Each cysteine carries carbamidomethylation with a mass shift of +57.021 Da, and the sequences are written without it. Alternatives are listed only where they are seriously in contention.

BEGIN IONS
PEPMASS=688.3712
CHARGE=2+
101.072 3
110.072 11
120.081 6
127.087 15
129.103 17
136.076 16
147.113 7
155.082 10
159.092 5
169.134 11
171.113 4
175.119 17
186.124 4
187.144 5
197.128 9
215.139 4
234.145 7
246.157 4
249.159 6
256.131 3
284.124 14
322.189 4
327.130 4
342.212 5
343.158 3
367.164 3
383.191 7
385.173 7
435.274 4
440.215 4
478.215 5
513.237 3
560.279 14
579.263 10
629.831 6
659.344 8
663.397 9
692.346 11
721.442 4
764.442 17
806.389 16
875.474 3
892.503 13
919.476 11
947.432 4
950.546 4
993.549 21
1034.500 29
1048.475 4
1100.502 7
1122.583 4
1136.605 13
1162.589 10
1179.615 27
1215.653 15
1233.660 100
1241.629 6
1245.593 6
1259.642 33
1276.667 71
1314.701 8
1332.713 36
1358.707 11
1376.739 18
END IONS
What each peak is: 101.072: immonium Q, 120.081: immonium F, 169.134: a2, 175.119: y1, 197.128: b2, 284.124: int(PGE), 322.189: y2, 342.212: int(GK[+43.0058]L), 383.191: b4, 385.173: int(PGET), 435.274: y3, 629.831: y11-H2O(2+), 663.397: y5, 764.442: y6, 875.474: y7-NH3, 892.503: y7, 993.549: y8, 1122.583: y9, 1162.589: y10-NH3, 1179.615: y10, 1259.642: y11-NH3, 1276.667: y11
Likeliest peptide: VPGETQTGK[+43.0058]LFR
Conf.: 90%
Modified residues: carbamylation on K9
Chemical formula: C60H98N18O19
Calculated mass: 1374.7256 Da
Precursor error: +1.7 ppm
Intensity explained: 39%
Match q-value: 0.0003
Protein match: Chaperone protein DnaJ (dnaJ, A0A7H8U950)
Location: 298-309
Organism: Enterobacter cloacae
Measured neutral mass: 1374.728 Da

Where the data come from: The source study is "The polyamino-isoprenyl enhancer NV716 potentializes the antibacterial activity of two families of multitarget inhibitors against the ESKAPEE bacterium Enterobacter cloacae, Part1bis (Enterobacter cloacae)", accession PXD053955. Origin (species): Enterobacter cloacae. The sample: strain: ATCC 23355; material: cell lysate; extract: streptavidin enrichment of click-labelled proteins. Digestion of the proteins employed trypsin. The experiment used Q Exactive Plus as its mass spectrometer. Where isotope peaks gave a fragment's charge, it was converted to its singly charged m/z.